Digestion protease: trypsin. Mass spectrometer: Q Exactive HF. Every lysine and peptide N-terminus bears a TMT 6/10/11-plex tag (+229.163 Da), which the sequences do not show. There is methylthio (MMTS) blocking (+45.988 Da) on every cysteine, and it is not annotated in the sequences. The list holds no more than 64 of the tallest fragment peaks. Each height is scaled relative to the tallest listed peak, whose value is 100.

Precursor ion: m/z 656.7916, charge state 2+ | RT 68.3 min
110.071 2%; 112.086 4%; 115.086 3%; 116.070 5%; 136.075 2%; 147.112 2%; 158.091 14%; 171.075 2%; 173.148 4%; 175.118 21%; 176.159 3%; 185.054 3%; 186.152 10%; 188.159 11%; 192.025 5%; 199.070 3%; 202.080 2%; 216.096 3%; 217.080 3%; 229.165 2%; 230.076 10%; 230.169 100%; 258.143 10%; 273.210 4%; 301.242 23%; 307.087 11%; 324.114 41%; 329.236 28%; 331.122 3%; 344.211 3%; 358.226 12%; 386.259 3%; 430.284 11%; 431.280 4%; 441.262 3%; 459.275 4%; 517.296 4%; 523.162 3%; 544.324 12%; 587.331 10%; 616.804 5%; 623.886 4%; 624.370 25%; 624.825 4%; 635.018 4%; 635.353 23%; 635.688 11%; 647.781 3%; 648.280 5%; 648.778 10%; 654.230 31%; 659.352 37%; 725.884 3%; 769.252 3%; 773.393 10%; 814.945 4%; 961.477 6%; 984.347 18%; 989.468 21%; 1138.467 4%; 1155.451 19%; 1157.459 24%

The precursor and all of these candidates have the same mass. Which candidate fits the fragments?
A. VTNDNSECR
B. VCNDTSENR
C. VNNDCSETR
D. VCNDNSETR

Answer: A
b and y ions matched to peaks: 12 for A, 4 for B, 4 for C and 4 for D.

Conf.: 0.99
Fragment ions: 112.086 -> immonium R-NH3, 158.091 -> y1-NH3, 175.118 -> y1, 199.070 -> internal SE-H2O, 202.080 -> internal NS, 216.096 -> internal TN, 217.080 -> internal SE, 230.076 -> internal ND, 230.169 -> tag ion, 301.242 -> a1, 307.087 -> y2-NH3, 324.114 -> y2, 329.236 -> b1, 331.122 -> internal TND, 430.284 -> b2, 523.162 -> y4-NH3, 544.324 -> b3, 647.781 -> precursor-H2O++, 648.280 -> precursor-NH3++, 654.230 -> y5, 659.352 -> b4, 769.252 -> y6, 773.393 -> b5, 961.477 -> a7, 984.347 -> y8, 989.468 -> b7, 1138.467 -> b8